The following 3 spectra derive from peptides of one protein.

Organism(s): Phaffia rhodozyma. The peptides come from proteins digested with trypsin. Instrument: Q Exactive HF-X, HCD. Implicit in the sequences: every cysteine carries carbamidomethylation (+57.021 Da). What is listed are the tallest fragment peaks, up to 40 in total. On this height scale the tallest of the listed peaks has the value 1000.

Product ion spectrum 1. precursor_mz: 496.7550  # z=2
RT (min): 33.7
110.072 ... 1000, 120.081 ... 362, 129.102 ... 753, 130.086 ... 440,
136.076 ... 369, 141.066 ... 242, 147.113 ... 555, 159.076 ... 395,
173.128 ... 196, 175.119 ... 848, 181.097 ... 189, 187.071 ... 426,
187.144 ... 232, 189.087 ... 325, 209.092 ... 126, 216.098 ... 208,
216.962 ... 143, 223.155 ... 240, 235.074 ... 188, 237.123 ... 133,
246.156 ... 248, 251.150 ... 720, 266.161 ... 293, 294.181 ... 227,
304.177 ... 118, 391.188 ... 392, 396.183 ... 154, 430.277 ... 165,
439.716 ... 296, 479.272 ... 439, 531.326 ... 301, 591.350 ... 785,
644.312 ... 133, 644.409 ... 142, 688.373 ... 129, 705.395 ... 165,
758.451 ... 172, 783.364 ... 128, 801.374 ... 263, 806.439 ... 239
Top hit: GETNPTVFK, near certain
Labelled peaks: {"147.11": "y1", "294.18": "y2", "591.35": "y5", "705.40": "y6", "806.44": "y7", "187.07": "b2", "129.10": "y1-18", "130.09": "y1-17", "159.08": "a2", "120.08": "imm. F"}

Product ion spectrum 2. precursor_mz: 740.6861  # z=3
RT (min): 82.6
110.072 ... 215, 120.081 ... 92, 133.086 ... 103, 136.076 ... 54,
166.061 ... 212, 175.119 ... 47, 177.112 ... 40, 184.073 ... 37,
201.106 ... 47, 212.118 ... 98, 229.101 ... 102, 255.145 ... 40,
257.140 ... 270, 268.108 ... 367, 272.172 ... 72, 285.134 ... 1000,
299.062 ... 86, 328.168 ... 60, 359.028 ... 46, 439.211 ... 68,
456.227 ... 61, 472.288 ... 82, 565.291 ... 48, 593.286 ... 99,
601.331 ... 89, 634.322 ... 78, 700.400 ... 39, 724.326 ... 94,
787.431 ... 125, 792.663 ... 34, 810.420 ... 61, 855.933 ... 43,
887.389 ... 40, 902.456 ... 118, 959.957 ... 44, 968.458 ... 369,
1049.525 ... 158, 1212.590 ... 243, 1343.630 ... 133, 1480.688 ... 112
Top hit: FHPMVQHMYFDSVESLPR, near certain
Labelled peaks: {"175.12": "y1", "272.17": "y2", "472.29": "y4", "601.33": "y5", "700.40": "y6", "787.43": "y7", "902.46": "y8", "1049.53": "y9", "1212.59": "y10", "1343.63": "y11", "1480.69": "y12", "968.46": "y16(2+)", "285.13": "b2", "439.21": "b7(2+)", "255.15": "y2-17", "257.14": "a2", "201.11": "PM-28 internal", "229.10": "PM internal", "328.17": "PMV internal", "456.23": "PMVQ internal", "593.29": "PMVQH internal", "724.33": "PMVQHM internal", "110.07": "imm. H", "120.08": "imm. F", "136.08": "imm. Y"}

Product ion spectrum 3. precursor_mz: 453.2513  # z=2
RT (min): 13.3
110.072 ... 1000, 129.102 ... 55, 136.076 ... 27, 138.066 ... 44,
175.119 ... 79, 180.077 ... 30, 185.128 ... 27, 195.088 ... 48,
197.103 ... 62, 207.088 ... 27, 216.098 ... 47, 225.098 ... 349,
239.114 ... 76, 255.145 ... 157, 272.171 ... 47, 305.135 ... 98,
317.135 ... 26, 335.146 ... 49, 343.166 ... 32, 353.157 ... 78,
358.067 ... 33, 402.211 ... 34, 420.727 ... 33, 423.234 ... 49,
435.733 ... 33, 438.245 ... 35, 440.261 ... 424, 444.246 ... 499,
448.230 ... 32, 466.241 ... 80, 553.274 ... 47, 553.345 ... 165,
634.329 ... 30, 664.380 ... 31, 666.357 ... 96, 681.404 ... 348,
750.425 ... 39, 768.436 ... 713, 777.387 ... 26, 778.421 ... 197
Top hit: HSQLPAPR, near certain
Labelled peaks: {"175.12": "y1", "272.17": "y2", "440.26": "y4", "553.35": "y5", "681.40": "y6", "768.44": "y7", "225.10": "b2", "353.16": "b3", "466.24": "b4", "634.33": "b6", "255.15": "y2-17", "423.23": "y4-17", "664.38": "y6-17", "750.43": "y7-18", "207.09": "b2-18", "335.15": "b3-18", "448.23": "b4-18", "197.10": "a2", "438.25": "a4", "444.25": "prec-18(2+)", "216.10": "SQ internal", "110.07": "imm. H"}

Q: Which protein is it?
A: Ubiquitin-activating enzyme E1 1 (A0A0F7SY68).

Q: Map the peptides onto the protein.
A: HSQLPAPR (306-313), FHPMVQHMYFDSVESLPR (378-395), GETNPTVFK (771-779).

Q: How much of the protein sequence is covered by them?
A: 35 of 1047 residues (3%).